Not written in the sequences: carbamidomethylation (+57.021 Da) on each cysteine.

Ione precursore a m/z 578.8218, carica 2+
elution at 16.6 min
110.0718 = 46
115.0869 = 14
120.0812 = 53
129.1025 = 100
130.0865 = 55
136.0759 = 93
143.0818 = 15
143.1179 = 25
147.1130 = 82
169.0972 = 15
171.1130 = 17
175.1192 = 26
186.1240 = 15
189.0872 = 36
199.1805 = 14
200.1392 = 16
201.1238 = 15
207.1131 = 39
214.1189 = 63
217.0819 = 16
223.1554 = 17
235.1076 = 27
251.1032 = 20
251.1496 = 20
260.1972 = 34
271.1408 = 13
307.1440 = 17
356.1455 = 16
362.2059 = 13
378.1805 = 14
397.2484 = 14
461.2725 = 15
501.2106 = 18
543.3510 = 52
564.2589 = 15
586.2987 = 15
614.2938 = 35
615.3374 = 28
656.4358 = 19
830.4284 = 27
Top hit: YAEHLPSVLK - 0.99
Mods: none; Theoretical neutral mass: 1155.6288 Da; Bond coverage: 6 of 9; Neutral mass: 1155.629 Da; Residues whose order the peaks leave open: Y1-A2, P6-V8
Explained peaks:
110.0718 imm H
129.1025 y_1-H2O
130.0865 y_1-NH3
136.0759 imm Y
147.1130 y_1
207.1131 a_2
223.1554 internal-HL-CO
235.1076 b_2
251.1496 internal-HL
260.1972 y_2
397.2484 y_7^2
501.2106 b_4
543.3510 y_5
586.2987 a_5
614.2938 b_5
656.4358 y_6

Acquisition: The proteins were cleaved with trypsin. The spectra were recorded on Q Exactive.